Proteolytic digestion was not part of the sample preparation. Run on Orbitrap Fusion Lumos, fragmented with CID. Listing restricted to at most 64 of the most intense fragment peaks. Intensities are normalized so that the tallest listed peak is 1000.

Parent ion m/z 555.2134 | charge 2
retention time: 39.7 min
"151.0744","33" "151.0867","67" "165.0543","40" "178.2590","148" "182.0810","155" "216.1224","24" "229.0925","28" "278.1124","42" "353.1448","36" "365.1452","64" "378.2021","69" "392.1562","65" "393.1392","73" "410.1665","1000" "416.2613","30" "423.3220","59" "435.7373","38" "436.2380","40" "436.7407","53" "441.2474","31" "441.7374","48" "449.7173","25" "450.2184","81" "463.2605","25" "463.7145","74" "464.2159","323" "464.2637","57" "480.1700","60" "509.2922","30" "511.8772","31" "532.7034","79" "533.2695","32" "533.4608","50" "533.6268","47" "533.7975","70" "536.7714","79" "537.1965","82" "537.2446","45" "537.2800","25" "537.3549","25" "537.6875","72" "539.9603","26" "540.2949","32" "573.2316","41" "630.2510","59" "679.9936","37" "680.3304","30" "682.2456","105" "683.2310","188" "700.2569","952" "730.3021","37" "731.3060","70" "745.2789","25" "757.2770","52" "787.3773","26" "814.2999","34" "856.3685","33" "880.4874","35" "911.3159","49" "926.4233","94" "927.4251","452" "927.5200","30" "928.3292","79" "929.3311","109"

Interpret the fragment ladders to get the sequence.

Taking the precursor at m/z 555.2134 with its charge of 2+, we get a neutral mass of 1108.412 Da.

Series: y; read from: C-terminus; start: water plus a proton (19.018):
y1 182.0810: +163.0632 = Y
y3 353.1448: +171.0638 = maybe G + N; order not shown
y4 410.1665: +57.0217 = G
y5 573.2316: +163.0651 = Y
y6 630.2510: +57.0194 = G
y7 745.2789: +115.0279 = D
From the last y ion to the intact peptide (MH+): 364.14 = unidentified residues

The b ions, taken from the N-terminus, build up from a proton (1.007):
b2 278.1124: +277.1051 = maybe N + Y; order not shown
b3 365.1452: +87.0328 = S
b4 480.1700: +115.0248 = D
b5 537.1965: +57.0265 = G
b6 700.2569: +163.0604 = Y
b7 757.2770: +57.0201 = G
b8 814.2999: +57.0229 = G
Delta mass, final b ion to full peptide (MH+ minus water): 277.11 = maybe N + Y; order not shown

Given the precursor mass, the b ion at 814.2999 and the y ion at 182.0810 break bonds that are 114.05 apart: N

Together the steps give [277.1051 Da]SDGYGGNY, with each open stretch written as its mass.

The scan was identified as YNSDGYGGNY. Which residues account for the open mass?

YN accounts for the 277.1051 gap (calc. 277.106).
The whole peptide comes to 1108.410 Da, against 1108.412 measured.

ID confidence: 99%
Fragment matches:
182.0810 → y1
229.0925 → internal GGN
278.1124 → b2
353.1448 → y3
365.1452 → b3
392.1562 → y4-H2O
393.1392 → y4-NH3
410.1665 → y4
480.1700 → b4
537.1965 → b5
573.2316 → y5
630.2510 → y6
682.2456 → b6-H2O
683.2310 → b6-NH3
700.2569 → b6
745.2789 → y7
757.2770 → b7
814.2999 → b8
911.3159 → b9-NH3
929.3311 → y9-NH3